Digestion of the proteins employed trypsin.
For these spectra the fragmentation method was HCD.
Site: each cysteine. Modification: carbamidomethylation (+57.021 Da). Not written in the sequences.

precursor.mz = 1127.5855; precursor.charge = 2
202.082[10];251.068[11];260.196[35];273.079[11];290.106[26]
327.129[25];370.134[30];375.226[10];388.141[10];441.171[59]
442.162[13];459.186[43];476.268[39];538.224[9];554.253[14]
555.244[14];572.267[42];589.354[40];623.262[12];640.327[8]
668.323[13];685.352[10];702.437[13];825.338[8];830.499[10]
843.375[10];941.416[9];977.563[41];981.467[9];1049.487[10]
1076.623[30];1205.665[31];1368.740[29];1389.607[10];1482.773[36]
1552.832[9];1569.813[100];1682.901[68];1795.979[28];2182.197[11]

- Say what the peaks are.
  {"internal NS": 202.082, "y2": 260.196, "b4-H2O": 370.134, "y3": 375.226, "b4": 388.141, "b5-H2O": 441.171, "b5-NH3": 442.162, "b5": 459.186, "y4": 476.268, "b6-H2O": 554.253, "b6-NH3": 555.244, "b6": 572.267, "y5": 589.354, "b7-NH3": 668.323, "b7": 685.352, "y6": 702.437, "y7": 830.499, "y8": 977.563, "b10": 1049.487, "y9": 1076.623, "y10": 1205.665, "y11": 1368.740, "y12": 1482.773, "y13": 1569.813, "y14": 1682.901, "y15": 1795.979}

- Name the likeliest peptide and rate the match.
  DANSALLSNYEVFQLLTDLK [99%]

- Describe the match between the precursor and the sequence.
  We calculate m/z 1127.5837, so the error is +1.6 ppm.

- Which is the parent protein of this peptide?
  DNA-directed RNA polymerase III subunit RPC9 (CRCP, O75575), residues 5 to 24.